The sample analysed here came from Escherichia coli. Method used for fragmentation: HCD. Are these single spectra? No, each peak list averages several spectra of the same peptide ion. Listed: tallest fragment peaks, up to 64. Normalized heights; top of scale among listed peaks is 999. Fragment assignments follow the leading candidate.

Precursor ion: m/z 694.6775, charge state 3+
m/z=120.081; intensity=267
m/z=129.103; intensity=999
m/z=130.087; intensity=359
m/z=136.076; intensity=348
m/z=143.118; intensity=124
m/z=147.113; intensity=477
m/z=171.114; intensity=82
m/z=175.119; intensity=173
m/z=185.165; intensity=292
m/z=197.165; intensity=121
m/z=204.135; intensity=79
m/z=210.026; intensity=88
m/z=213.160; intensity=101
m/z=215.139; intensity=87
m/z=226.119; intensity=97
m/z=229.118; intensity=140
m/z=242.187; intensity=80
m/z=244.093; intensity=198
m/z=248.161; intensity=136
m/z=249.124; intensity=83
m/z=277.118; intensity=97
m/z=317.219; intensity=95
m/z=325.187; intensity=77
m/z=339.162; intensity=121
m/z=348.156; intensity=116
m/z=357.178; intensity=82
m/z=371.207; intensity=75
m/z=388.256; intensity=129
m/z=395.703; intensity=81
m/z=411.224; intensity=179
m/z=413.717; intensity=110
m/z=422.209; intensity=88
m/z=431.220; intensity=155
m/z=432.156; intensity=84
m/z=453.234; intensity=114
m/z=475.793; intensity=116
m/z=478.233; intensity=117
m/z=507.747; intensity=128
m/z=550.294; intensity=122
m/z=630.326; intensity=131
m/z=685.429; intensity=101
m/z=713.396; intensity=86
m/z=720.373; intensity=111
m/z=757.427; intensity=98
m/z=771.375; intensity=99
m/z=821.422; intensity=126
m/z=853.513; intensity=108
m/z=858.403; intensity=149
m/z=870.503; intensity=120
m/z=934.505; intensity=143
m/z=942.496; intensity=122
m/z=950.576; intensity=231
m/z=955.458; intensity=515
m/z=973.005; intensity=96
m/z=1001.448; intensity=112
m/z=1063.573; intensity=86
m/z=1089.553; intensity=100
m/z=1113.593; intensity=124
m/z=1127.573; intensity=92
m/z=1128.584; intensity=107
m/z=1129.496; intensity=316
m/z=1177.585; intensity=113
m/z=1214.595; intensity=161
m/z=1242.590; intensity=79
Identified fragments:
147.113,y1
248.161,y2
411.224,y3
771.375,y6
858.403,y7
955.458,y8
478.233,y8²⁺
242.187,b2
413.717,b8²⁺
507.747,b10²⁺
1127.573,b11
129.103,y1-H2O
130.087,y1-NH3
1063.573,b11-CH4SO
432.156,int(PSC[+57.0215]S)
136.076,imm. Y
1128.584,b11 13C
Rank 1: KISVM[+15.9949]GHGMGIPSC[+57.0215]SIYTK (80%); else KISVMGHGM[+15.9949]GIPSC[+57.0215]SIYTK (15%)
The doubt is over which residue is modified.
From protein: Purine nucleoside phosphorylase DeoD-type (deoD, P0ABP8)